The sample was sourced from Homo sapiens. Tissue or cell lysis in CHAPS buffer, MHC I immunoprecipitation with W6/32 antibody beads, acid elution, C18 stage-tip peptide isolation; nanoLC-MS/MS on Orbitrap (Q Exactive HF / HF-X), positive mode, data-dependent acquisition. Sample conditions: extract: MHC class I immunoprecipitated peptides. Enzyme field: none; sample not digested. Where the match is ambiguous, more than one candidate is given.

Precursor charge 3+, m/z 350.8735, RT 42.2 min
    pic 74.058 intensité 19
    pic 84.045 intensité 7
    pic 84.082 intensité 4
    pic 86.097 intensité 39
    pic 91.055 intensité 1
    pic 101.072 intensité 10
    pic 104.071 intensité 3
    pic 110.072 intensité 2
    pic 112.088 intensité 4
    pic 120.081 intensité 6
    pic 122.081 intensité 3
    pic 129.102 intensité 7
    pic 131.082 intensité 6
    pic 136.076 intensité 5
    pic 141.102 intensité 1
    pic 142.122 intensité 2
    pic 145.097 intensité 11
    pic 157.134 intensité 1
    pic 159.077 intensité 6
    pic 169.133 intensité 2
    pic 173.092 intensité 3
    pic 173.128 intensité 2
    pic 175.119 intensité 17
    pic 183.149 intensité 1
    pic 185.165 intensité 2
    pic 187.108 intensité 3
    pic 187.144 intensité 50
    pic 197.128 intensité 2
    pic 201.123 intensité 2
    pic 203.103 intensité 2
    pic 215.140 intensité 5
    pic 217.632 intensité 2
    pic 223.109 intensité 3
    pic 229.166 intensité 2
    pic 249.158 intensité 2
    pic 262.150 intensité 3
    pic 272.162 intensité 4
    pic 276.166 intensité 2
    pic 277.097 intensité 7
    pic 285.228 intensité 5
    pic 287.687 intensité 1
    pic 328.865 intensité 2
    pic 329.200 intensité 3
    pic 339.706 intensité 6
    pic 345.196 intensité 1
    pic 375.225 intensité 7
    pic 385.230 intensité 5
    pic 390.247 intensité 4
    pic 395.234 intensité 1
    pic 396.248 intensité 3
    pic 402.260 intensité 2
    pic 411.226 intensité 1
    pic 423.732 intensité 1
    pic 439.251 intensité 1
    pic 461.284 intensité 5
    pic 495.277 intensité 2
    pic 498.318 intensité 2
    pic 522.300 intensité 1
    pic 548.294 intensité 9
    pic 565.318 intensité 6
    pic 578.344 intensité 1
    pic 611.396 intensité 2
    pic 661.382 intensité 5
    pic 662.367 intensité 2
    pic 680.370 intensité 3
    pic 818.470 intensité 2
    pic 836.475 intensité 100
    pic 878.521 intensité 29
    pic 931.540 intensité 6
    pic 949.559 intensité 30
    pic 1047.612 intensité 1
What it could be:
- TLSALYARR [very strong]
Elemental formula: C46H79N15O13; Monoisotopic mass: 1049.5982 Da; Bonds covered: 7 of 8; Protein: Bax inhibitor 1 (TMBIM6, P55061); Protein's organism: Homo sapiens; Order not shown by the fragments: A7-R8
Fragment matches: 175.12 is y1 | 402.26 is y3 | 565.32 is y4 | 339.71 is y5(2+) | 375.23 is y6(2+) | 836.48 is y7 | 949.56 is y8 | 215.14 is b2 | 385.23 is y3-17 | 548.29 is y4-17 | 661.38 is y5-17 | 818.47 is y7-18 | 197.13 is b2-18 | 187.14 is a2 | 345.20 is parent-17(3+) | 131.08 is int(SA-28) | 159.08 is int(SA) | 173.13 is int(LS-28) | 201.12 is int(LS) | 272.16 is int(LSA) | 86.10 is immonium L/I | 112.09 is immonium R-17 | 136.08 is immonium Y